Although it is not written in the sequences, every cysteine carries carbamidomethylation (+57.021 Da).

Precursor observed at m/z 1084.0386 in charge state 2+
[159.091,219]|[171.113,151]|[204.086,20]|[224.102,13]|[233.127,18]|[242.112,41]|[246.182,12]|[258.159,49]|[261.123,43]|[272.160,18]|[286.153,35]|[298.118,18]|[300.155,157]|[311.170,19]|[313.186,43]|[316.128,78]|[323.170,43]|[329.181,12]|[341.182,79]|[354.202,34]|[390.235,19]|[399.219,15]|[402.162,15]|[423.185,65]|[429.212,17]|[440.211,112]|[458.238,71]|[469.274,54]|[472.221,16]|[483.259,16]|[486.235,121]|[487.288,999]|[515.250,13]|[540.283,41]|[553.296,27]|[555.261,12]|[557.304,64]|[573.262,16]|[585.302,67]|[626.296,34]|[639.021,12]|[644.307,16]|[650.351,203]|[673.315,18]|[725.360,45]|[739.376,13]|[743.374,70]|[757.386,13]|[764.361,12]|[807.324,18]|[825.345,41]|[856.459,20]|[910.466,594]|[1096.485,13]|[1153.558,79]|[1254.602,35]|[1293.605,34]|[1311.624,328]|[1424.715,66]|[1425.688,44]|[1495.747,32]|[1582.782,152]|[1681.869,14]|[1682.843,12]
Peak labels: y(2) (246.182), y(4) (390.235), y(5) (487.288), y(6) (650.351), y(8) (910.466), y(11) (1153.558), y(12) (1254.602), y(13) (1311.624), y(14) (1424.715), y(15) (1495.747), y(16) (1582.782), b(2) (171.113), b(3) (300.155), b(4) (486.235), b(5) (585.302), b(7) (743.374), b(8) (856.459), y(5)-H2O (469.274), y(13)-H2O (1293.605), y(15)-H2O 2+ (739.376), b(7)-H2O (725.360), a(3) (272.160), a(4) (458.238), PGS-H2O internal (224.102), PY-CO internal (233.127), PGS internal (242.112), WV-CO internal (258.159), PY internal (261.123), WV internal (286.153), EW-H2O internal (298.118), EW internal (316.128), SAIG internal (329.181), PGSV internal (341.182), LEW internal (429.212), immonium W (159.091)
Best candidate: GLEWVSAIGTAGDPYYPGSVK
Chance of being right: 0.99
Runners-up: n/a
Calculated mass: 2166.0633 Da
Share of listed intensity explained: 83%
Protein: Immunoglobulin heavy variable 3-13 (IGHV3-13, P01766)
Location: 63-83
Species: Homo sapiens
Neutral mass: 2166.063 Da
Residues the ladder does not order: G1-L2, A11-D13, P14-Y15, G18-S19, V20-K21

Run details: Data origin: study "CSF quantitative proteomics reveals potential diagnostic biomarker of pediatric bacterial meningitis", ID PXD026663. The sample was prepared from Homo sapiens. The sample: material: cerebrospinal fluid. Digestion: trypsin. The instrument was Q Exactive. These are deconvoluted peaks, so an ion of higher charge, the precursor included, can appear at its 1+ m/z.